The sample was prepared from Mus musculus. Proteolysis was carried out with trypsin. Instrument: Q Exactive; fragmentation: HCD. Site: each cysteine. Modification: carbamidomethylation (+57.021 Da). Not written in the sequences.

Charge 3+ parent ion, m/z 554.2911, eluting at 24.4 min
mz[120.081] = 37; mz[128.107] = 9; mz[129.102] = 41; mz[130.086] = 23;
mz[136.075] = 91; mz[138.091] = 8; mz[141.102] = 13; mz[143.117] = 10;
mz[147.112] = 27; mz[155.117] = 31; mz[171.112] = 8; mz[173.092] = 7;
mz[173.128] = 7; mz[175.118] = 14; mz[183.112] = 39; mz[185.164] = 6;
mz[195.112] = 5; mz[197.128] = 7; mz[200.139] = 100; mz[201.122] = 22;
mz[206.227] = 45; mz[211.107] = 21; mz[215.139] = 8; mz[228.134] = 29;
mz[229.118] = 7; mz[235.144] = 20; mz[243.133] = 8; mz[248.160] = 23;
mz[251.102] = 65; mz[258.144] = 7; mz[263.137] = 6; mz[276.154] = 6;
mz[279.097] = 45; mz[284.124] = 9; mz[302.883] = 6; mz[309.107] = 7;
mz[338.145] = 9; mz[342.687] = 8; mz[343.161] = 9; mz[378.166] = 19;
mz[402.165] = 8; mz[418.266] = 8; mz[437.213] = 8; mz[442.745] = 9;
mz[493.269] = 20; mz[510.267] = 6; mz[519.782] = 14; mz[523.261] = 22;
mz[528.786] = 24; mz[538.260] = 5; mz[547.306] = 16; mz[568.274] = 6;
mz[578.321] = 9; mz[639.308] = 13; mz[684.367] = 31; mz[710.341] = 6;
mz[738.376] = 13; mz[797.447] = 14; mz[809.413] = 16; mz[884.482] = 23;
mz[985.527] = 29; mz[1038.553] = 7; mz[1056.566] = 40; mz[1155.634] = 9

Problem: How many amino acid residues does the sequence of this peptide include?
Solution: 15 residues long.

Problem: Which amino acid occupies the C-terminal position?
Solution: Lysine, symbol K.

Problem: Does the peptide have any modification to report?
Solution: Modifications to report: none.

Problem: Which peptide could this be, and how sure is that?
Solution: NLDYVATSIHEAVTK
ID confidence: 0.99

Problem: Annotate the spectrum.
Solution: y1-H2O = 129.102, y1-NH3 = 130.086, immonium Y = 136.075, internal VA-CO = 143.117, y1 = 147.112, internal VA = 171.112, internal AT = 173.092, a2 = 200.139, y4-NH3 2+ = 201.122, b2-NH3 = 211.107, b2 = 228.134, internal LD = 229.118, internal YV-CO = 235.144, y2 = 248.160, internal DY-CO = 251.102, internal YV = 263.137, internal DY = 279.097, internal HEA = 338.145, y6 2+ = 342.687, b3 = 343.161, internal DYV = 378.166, y4 = 418.266, internal HEAV = 437.213, y8 2+ = 442.745, y9 2+ = 493.269, y10-H2O 2+ = 519.782, y10 2+ = 528.786, y5 = 547.306, y11 2+ = 578.321, y6 = 684.367, y7 = 797.447, y8 = 884.482, y9 = 985.527, y10-H2O = 1038.553, y10 = 1056.566, y11 = 1155.634